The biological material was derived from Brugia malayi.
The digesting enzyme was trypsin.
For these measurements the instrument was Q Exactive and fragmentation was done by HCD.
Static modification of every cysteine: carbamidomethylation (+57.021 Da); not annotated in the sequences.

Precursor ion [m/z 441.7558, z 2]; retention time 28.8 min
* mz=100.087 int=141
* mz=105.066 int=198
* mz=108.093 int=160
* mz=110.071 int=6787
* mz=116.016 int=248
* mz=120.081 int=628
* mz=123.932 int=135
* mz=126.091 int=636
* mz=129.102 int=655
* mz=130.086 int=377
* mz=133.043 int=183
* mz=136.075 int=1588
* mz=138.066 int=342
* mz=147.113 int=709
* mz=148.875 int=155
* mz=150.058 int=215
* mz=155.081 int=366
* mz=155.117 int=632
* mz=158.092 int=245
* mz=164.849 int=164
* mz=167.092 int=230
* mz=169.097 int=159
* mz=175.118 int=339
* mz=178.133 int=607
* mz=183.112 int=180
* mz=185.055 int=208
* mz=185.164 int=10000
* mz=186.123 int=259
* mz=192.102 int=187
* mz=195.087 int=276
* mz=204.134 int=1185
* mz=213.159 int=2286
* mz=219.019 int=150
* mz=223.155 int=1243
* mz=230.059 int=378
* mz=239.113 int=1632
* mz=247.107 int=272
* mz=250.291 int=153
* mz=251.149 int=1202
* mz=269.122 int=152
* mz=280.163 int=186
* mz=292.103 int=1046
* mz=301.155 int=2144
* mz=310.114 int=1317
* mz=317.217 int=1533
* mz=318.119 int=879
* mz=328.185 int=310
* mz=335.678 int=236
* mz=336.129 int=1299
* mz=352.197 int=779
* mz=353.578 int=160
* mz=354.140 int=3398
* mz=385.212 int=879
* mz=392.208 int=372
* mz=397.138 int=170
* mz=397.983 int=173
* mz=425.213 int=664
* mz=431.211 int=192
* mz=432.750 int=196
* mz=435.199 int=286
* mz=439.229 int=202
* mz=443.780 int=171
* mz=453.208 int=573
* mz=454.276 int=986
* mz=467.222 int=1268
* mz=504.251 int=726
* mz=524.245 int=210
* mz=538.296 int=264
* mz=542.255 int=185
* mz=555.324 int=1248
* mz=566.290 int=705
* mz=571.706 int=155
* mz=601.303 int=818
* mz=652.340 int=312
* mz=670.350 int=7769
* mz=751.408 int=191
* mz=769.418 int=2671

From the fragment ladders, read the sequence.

The precursor has m/z 441.7558 and charge 2+, which gives a neutral mass of 881.497 Da.

Beginning at water plus a proton (19.018), read the y ions from the C-terminus:
y1 147.113: +128.095 = K
y2 204.134: +57.021 = G
y3 317.217: +113.083 = L/I
y4 454.276: +137.059 = H
y5 555.324: +101.048 = T
y6 670.350: +115.026 = D
y7 769.418: +99.068 = V
From the last y ion up to MH+: 113.09 = L/I

b series from the N-terminal end, starting value H+ (1.007):
b2 213.159: +212.152 = perhaps L/I + V (order unknown)
b3 328.185: +115.026 = D
b5 566.290: +238.105 = perhaps H + T (order unknown)
From the end of the b ladder to the whole peptide (MH+, less water): 298.20 = a gap that this step does not resolve

Answer: the peptide is LVDTHLGK, with calculated mass 881.497 Da. The ladders do not distinguish L from I.

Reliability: 0.99
Assigned peaks:
147.113 y1+ +K
204.134 y2+ +G
317.217 y3+ +L
454.276 y4+ +H
555.324 y5+ +T
670.350 y6+ +D
335.678 y6++
769.418 y7+ +V
385.212 y7++
213.159 b2+ +LV
328.185 b3+ +D
566.290 b5+ +TH
129.102 y1-H2O+
130.086 y1-NH3+
186.123 y2-H2O+
538.296 y5-NH3+
652.340 y6-H2O+
751.408 y7-H2O+
185.164 a2+
432.750 p-H2O++
223.155 int HL-CO
239.113 int TH
251.149 int HL
336.129 int DTH-H2O
352.197 int THL
354.140 int DTH
453.208 int VDTH
467.222 int DTHL
110.071 imm. H